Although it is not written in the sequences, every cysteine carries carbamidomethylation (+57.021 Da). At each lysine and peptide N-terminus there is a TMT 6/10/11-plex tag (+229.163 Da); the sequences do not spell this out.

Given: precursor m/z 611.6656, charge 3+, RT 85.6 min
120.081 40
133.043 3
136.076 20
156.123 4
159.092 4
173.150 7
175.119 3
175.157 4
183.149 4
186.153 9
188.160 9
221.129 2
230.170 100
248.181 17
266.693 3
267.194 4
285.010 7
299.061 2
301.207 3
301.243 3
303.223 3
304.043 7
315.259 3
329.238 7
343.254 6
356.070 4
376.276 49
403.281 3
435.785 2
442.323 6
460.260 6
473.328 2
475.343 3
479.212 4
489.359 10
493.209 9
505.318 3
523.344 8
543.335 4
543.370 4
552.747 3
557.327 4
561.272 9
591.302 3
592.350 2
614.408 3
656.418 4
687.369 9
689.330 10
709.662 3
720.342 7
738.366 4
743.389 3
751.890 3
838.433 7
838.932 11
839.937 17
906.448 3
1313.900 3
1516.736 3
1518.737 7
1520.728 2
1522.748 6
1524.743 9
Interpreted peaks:
- y1+ +K, 376.28
- y2+ +I, 489.36
- y7++, 557.33
- y9++ +ME, 687.37
- y10++ +E, 751.89
- b2+ +TE, 460.26
- b3+ +M, 591.30
- b4+ +E, 720.34
- a1+, 303.22
- immonium F, 120.08
- tag ion, 230.17
Top candidate: TEMENEFVLIK with a sodium ion in place of a proton (+21.982 Da) (unlocalised)
Confidence: 0.90
Source protein: Keratin, type II cytoskeletal 8 (Krt8, P11679); Position in protein: 193-203; Organism: Mus musculus; Precursor neutral mass: 1831.975 Da

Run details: Sample species: Mus musculus. Recorded for this sample: material: liver. The enzyme used for digestion was trypsin. Data acquired on Q Exactive HF.